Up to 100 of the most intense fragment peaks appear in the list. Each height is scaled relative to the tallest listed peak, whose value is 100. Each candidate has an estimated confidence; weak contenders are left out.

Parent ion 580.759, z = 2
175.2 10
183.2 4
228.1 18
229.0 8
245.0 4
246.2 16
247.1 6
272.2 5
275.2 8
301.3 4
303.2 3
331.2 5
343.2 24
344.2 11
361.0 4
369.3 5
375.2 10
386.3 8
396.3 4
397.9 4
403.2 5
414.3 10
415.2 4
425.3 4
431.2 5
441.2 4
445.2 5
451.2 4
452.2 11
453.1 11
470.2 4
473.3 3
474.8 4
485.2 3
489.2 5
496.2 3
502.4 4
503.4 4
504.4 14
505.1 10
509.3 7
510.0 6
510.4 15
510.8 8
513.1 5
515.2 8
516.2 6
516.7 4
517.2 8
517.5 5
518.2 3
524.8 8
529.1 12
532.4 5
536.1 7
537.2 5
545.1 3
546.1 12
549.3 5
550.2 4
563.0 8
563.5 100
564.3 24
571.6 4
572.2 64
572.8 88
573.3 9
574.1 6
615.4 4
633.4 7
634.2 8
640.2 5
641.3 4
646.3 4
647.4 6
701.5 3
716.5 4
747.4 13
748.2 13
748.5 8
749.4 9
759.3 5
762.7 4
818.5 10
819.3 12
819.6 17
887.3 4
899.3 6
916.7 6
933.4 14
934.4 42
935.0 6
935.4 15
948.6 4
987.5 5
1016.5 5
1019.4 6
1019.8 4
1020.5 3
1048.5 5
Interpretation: LNDANEEEAR (0.99)
PTMs: none | Calculated monoisotopic mass: 1159.5105 Da | Organism: Prymnesium parvum | Precursor neutral mass: 1159.503 Da | Order not shown by the fragments: L1-N2
Peak identities: 175.2 is y_1, 228.1 is b_2, 246.2 is y_2, 343.2 is b_3, 375.2 is y_3, 386.3 is a_4, 414.3 is b_4, 504.4 is y_4, 510.4 is b_5-18, 572.2 is p-18^2, 633.4 is y_5, 747.4 is y_6, 818.5 is y_7, 933.4 is y_8

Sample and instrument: The biological material was derived from Prymnesium parvum. The sample: strain: 12B1; material: lyophilized cell pellet; extract: tryptic peptides (urea/SDS lysate). Protein cleavage by trypsin. Instrument used: Orbitrap Fusion. Fragmentation used: CID. Fragments were measured at unit resolution, so match them within 0.5 m/z.